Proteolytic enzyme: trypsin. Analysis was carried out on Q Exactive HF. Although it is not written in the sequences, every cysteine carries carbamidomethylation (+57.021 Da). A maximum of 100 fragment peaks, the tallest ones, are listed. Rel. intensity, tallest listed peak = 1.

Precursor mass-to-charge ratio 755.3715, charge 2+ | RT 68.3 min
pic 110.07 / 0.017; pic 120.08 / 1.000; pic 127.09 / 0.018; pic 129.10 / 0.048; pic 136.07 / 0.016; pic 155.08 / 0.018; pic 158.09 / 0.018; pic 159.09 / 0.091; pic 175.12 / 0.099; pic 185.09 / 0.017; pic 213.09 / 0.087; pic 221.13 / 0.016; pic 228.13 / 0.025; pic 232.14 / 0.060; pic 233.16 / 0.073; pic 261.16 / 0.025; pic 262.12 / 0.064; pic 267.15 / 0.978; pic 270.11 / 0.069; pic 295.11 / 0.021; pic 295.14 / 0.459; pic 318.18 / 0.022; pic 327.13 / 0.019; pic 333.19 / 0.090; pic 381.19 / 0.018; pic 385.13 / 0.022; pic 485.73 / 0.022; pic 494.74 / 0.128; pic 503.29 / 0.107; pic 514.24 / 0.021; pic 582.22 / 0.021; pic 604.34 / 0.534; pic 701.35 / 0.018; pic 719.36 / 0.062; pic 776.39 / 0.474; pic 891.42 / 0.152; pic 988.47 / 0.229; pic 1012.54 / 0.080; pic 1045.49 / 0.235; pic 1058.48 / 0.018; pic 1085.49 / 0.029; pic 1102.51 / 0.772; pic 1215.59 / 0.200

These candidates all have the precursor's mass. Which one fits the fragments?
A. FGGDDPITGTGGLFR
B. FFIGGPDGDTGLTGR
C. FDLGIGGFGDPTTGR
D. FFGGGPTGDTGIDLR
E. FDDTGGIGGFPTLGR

Candidate B. Totals of matched b and y ions: 2 for A, 14 for B, 3 for C, 3 for D and 2 for E.

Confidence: 0.99
Assignments: 175.12 is y1 | 232.14 is y2 | 333.19 is y3 | 503.29 is y5 | 604.34 is y6 | 719.36 is y7 | 776.39 is y8 | 891.42 is y9 | 988.47 is y10 | 494.74 is y10++ | 1045.49 is y11 | 1102.51 is y12 | 1215.59 is y13 | 295.14 is b2 | 158.09 is y1-NH3 | 701.35 is y7-H2O | 485.73 is y10-H2O++ | 514.24 is y11-H2O++ | 1085.49 is y12-NH3 | 267.15 is a2 | 127.09 is internal GP-CO | 155.08 is internal GP | 185.09 is internal PD-CO | 213.09 is internal PD | 228.13 is internal IGG | 233.16 is internal FI-CO | 261.16 is internal FI | 270.11 is internal GPD | 318.18 is internal FIG | 327.13 is internal GGPD | 385.13 is internal PDGD | 120.08 is immonium F